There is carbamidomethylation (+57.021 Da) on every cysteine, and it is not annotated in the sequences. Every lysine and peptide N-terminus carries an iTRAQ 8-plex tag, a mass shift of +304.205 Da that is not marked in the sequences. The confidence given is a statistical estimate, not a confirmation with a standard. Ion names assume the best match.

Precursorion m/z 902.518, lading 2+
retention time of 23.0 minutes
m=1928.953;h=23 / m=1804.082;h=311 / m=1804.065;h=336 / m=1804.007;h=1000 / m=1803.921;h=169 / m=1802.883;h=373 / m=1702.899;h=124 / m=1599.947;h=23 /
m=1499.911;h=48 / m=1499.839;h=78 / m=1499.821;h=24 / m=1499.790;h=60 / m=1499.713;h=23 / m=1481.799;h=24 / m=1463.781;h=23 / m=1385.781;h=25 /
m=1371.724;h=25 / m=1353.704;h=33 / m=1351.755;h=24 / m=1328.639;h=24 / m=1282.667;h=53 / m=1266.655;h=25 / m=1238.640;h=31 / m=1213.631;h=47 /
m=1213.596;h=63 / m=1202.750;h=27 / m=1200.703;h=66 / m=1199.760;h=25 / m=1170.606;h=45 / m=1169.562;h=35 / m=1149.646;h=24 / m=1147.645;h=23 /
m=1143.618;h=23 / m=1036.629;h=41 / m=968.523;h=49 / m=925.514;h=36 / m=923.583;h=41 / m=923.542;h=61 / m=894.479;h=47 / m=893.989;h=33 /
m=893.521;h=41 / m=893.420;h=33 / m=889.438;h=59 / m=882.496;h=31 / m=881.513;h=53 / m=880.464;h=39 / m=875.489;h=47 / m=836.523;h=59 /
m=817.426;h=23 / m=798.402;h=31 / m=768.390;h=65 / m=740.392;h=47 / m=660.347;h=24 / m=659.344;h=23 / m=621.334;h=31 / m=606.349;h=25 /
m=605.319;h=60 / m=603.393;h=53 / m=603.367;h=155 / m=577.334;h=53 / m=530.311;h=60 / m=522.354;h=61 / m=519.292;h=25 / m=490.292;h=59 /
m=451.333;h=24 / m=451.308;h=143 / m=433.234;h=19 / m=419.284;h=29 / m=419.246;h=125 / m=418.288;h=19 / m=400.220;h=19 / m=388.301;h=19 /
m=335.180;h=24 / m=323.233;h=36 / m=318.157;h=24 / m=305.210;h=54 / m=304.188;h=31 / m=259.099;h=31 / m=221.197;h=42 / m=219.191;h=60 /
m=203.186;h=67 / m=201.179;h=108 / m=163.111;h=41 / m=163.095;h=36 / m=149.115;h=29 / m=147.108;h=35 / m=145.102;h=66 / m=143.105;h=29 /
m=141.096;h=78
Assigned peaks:
m/z 305.210: cleaved tag
m/z 522.354: y2
m/z 577.334: a2
m/z 740.392: a3
m/z 768.390: b3
m/z 836.523: y5
m/z 893.989: precursor-NH3++
m/z 923.542: y6
m/z 968.523: b5
m/z 1036.629: y7
m/z 1282.667: b8
m/z 1353.704: b9
m/z 1385.781: y9
m/z 1804.007: precursor
Peptide: NWYLSSNIAK
Certainty: probable, 90%
Mods: only the fixed ones
Formula: C69[13C]14H130N20[15N]2O22
Matched intensity: 28%
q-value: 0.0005

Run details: Source species: Arachis hypogaea. Protein digestion was performed with trypsin. Instrument | TripleTOF 5600.